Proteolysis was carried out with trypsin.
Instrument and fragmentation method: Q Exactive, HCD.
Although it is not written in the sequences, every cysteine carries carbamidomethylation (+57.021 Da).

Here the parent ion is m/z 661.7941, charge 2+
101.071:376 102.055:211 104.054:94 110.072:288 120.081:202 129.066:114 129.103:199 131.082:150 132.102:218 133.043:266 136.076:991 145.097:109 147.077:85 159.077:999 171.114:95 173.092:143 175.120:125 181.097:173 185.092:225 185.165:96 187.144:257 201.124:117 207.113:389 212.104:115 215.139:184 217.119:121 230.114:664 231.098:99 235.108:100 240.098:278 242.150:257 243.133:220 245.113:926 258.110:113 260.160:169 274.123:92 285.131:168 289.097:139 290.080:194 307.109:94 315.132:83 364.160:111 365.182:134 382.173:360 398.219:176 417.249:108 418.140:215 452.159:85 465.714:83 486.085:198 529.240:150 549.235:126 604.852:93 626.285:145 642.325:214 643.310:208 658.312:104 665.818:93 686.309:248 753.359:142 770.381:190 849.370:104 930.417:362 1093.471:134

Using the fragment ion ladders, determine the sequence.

Precursor neutral mass is 1321.574 Da (m/z 661.7941, charge state 2+).

y ladder (C-terminus first), start = water + proton (19.018):
y2 245.113: +226.095 = possibly E + P
y3 382.173: +137.060 = H
y4 529.240: +147.067 = F
y5 642.325: +113.085 = L/I
y6 770.381: +128.056 = Q
y7 930.417: +160.036 = C(+57.02)
y8 1093.471: +163.054 = Y
Gap between the last y ion and the whole peptide (MH+): 229.11 = possibly Q + T

b ions: N-terminus first, starting mass one proton (1.007):
b2 159.077: +158.070 = possibly A + S, or G + T
b3 230.114: +71.037 = A

Partial sequence: [gap 158.070]AYCQLFH[gap 226.095]. Any L could be I.

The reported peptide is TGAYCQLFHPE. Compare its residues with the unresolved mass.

158.070 Da is TG, whose residues add up to 158.069.
226.095 Da is PE, whose residues add up to 226.095.
The whole peptide comes to 1321.576 Da, against 1321.574 measured.

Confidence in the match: confident, 99%
Fragment annotation:
101.071 Q immonium
102.055 E immonium
110.072 H immonium
120.081 F immonium
129.066 internal GA
131.082 a2
133.043 C(cam) immonium
136.076 Y immonium
159.077 b2
207.113 internal AY-CO
212.104 b3-H2O
230.114 b3
235.108 internal AY
242.150 internal QL
245.113 y2
289.097 internal CQ
364.160 y3-H2O
382.173 y3
398.219 internal LFH
452.159 internal YCQ
465.714 y7 2+
529.240 y4
642.325 y5
753.359 y6-NH3
770.381 y6
930.417 y7
1093.471 y8